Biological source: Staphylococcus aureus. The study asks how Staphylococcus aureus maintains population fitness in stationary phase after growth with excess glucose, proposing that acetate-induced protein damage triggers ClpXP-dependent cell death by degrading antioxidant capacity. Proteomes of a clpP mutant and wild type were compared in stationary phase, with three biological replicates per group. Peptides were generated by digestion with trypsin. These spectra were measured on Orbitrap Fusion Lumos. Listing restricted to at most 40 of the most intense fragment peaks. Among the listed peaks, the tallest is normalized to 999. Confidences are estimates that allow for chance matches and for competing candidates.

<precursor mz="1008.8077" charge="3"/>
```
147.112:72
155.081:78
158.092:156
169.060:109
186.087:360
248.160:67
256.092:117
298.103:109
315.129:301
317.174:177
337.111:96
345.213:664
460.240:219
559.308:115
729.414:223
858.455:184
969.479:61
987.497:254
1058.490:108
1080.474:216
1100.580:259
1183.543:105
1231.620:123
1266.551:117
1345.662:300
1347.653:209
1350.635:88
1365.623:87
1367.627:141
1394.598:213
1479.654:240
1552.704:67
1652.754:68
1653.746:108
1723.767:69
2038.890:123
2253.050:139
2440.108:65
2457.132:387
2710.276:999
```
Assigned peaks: [(147.112, "y_1"), (155.081, "internal PG"), (158.092, "a_2"), (169.060, "b_2-NH3"), (186.087, "b_2"), (248.160, "y_2"), (298.103, "b_3-NH3"), (315.129, "b_3"), (345.213, "y_3"), (460.240, "y_4"), (559.308, "y_5"), (729.414, "y_7"), (858.455, "y_8"), (969.479, "y_9-H2O"), (987.497, "y_9"), (1100.580, "y_10"), (1231.620, "y_11"), (1345.662, "y_12"), (1394.598, "b_14"), (2253.050, "y_20"), (2440.108, "y_22-NH3"), (2457.132, "y_22"), (2710.276, "y_25")]
Possible sequences:
1. NAEPGVGFNAATNEWVNMLEEGIVDPTK, carrying a sodium ion in place of a proton (+21.982 Da) at an undetermined site: highly likely
Observed mass: 3023.401 Da